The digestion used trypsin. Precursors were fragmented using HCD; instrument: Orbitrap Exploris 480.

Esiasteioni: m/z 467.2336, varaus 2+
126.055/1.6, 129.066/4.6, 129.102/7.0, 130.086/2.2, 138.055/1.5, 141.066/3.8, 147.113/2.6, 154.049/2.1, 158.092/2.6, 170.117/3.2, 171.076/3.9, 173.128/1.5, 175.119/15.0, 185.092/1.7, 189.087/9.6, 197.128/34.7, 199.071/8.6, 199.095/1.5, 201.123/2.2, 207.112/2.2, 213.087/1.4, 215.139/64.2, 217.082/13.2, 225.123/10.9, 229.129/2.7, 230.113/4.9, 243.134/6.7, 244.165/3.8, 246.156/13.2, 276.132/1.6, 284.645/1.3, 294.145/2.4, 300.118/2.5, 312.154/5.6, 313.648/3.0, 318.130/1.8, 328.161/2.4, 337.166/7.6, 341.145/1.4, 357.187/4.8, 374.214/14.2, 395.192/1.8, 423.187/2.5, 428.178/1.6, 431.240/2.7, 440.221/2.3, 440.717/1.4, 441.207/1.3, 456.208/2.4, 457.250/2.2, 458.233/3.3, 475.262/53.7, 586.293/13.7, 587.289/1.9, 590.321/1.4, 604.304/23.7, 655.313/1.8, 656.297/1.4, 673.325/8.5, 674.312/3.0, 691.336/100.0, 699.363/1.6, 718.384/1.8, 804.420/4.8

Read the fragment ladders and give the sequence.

With m/z 467.2336 and charge 2+, the precursor has a neutral mass of 932.453 Da.

y ladder, read from the C-terminal end, beginning with water plus a proton (19.018):
y1 175.119: +156.101 = R
y2 246.156: +71.037 = A
y3 374.214: +128.058 = Q
y4 475.262: +101.048 = T
y5 604.304: +129.042 = E
y6 691.336: +87.032 = S
y7 804.420: +113.084 = L/I
Delta mass, final y ion to intact peptide (MH+): 129.04 = E

The assignment is ELSETQAR, and calculation gives its mass as 932.456 Da. Caveat: nothing in these steps tells L from I.

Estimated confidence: very high
Annotation: y1 = 175.119; y2 = 246.156; y3 = 374.214; y4 = 475.262; y5 = 604.304; y6 = 691.336; y7 = 804.420; b2 = 243.134; y1-NH3 = 158.092; y2-NH3 = 229.129; y3-NH3 = 357.187; y4-H2O = 457.250; y5-H2O = 586.293; y5-NH3^2 = 294.145; y6-H2O = 673.325; y6-NH3 = 674.312; y6-H2O^2 = 337.166; b2-H2O = 225.123; b3-H2O = 312.154; a2 = 215.139; parent-H2O^2 = 458.233; int. LS-CO = 173.128; int. SE-CO = 189.087; int. SE-H2O = 199.071; int. LS = 201.123; int. SE = 217.082; int. TQ = 230.113; int. SET-H2O = 300.118; int. SET = 318.130